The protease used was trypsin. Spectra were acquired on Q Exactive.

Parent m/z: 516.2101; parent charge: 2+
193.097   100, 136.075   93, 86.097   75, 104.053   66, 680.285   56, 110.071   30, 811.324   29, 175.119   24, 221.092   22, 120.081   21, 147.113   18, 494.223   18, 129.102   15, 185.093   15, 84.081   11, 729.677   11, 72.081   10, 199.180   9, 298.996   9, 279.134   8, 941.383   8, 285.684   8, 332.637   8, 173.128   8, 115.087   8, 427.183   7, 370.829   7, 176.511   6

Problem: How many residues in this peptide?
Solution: 9 residues long.

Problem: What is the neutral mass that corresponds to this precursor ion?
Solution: 1030.406 Da, obtained as 2 × (m/z − 1.00728).

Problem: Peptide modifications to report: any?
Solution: Yes, it bears methylthio (MMTS) blocking on C6.

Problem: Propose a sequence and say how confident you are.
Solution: GYMGEC(mmts)GLR (99%)

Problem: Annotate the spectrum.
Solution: 175.119 = y1 | 494.223 = y4 | 680.285 = y6 | 811.324 = y7 | 221.092 = b2 | 193.097 = a2 | 86.097 = L/I immonium | 104.053 = M immonium | 136.075 = Y immonium

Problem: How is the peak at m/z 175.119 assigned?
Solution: m/z 175.119 is y1: the last residue (R), charge 1+.

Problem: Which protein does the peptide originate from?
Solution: alanine transaminase (LOC103513332, A0A3Q0J6M8), residues 328 to 336.

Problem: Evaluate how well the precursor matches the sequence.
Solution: Using the theoretical m/z of 516.2090, one obtains an error of +2.1 ppm.